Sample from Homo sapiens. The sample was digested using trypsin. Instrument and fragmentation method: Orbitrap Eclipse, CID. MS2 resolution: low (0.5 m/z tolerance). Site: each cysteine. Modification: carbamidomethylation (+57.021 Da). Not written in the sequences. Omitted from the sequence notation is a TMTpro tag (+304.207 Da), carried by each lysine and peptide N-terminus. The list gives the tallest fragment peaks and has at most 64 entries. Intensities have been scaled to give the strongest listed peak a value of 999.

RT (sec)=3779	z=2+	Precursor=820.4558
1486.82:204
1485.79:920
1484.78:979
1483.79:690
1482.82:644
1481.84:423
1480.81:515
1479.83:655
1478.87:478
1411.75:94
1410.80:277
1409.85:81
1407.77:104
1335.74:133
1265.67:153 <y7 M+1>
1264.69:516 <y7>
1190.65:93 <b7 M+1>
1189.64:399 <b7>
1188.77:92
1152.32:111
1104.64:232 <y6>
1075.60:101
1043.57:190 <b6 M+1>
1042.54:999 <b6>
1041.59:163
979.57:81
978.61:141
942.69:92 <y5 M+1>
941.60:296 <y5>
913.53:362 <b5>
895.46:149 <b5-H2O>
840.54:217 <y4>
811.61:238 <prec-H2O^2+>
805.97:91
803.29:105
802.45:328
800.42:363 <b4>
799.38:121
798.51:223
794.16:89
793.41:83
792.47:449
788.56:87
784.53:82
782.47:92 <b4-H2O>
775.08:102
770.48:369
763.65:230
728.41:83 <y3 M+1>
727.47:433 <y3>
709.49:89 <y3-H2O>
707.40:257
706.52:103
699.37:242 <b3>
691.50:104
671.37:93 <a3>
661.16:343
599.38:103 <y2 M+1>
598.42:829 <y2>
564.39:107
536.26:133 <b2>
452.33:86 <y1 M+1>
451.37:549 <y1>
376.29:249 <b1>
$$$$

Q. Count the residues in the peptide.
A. 8 amino acid residues.

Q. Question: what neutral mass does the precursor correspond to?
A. The value is 1638.897 Da, the product of (m/z − 1.00728) and 2.

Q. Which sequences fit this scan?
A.
- ACYTLEFK, almost certain, 99%

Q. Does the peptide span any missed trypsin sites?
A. No, none.

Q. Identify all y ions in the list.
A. y1, y2, y3, y4, y5, y6 and y7.

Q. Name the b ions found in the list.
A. b1, b2, b3, b4, b5, b6 and b7.

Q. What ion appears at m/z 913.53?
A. The peak at m/z 913.53 is b5: the first 5 residues (ACYTL), charge 1+.